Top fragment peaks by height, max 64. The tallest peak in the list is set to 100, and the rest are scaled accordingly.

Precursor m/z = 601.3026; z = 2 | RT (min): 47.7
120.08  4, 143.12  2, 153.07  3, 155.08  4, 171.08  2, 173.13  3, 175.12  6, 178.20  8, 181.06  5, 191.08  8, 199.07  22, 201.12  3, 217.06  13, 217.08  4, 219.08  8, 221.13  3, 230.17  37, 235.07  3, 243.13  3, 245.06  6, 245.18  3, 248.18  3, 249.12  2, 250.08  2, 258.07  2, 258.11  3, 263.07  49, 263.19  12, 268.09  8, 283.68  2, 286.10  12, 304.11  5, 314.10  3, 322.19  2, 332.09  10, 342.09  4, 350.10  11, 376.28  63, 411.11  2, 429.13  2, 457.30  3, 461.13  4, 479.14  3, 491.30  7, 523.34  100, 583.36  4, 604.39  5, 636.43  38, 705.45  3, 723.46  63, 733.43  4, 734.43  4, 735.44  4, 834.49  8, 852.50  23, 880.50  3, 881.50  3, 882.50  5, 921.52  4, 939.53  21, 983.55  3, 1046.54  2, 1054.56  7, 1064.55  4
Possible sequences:
* M(ox)DSESLFK(tmt) 99%
Modified residues: oxidation on M1 and a TMT 6/10/11-plex tag on K8
Precursor mass error: +0.6 ppm
Matched intensity: 75%
Backbone bonds with an ion: 7 of 7
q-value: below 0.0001
Protein match: Mannose-1-phosphate guanylyltransferase regulatory subunit alpha (Gmppa, Q922H4)
Observed mass: 1200.591 Da
Peak annotations:
120.08  4 immonium F, 143.12  2 ?, 153.07  3 ?, 155.08  4 ?, 171.08  2 ?, 173.13  3 int. SL-CO, 175.12  6 ?, 178.20  8 ?, 181.06  5 ?, 191.08  8 ?, 199.07  22 b2-CH4SO, 201.12  3 int. SL, 217.06  13 ?, 217.08  4 int. SE, 219.08  8 ?, 221.13  3 ?, 230.17  37 intact tag, 235.07  3 a2, 243.13  3 ?, 245.06  6 b2-H2O, 245.18  3 ?, 248.18  3 ?, 249.12  2 ?, 250.08  2 ?, 258.07  2 ?, 258.11  3 ?, 263.07  49 b2, 263.19  12 ?, 268.09  8 ?, 283.68  2 ?, 286.10  12 b3-CH4SO, 304.11  5 int. SES, 314.10  3 ?, 322.19  2 ?, 332.09  10 b3-H2O, 342.09  4 ?, 350.10  11 b3, 376.28  63 y1, 411.11  2 ?, 429.13  2 ?, 457.30  3 ?, 461.13  4 b4-H2O, 479.14  3 b4, 491.30  7 ?, 523.34  100 y2, 583.36  4 ?, 604.39  5 ?, 636.43  38 y3, 705.45  3 y4-H2O, 723.46  63 y4, 733.43  4 ?, 734.43  4 ?, 735.44  4 ?, 834.49  8 y5-H2O, 852.50  23 y5, 880.50  3 ?, 881.50  3 ?, 882.50  5 ?, 921.52  4 y6-H2O, 939.53  21 y6, 983.55  3 ?, 1046.54  2 ?, 1054.56  7 y7, 1064.55  4 ?

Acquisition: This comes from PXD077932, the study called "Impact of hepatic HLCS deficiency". Biological source: Mus musculus. Conditions of this sample: run type: fraction series; material: liver; genotype: Hlcs floxed; time: 24 h fasted; tmt mix: eGFP-injected control and iCre-injected Hlcs liver knockout; fraction: 24. Proteins were digested with trypsin. Acquisition: HCD on Orbitrap Fusion Lumos.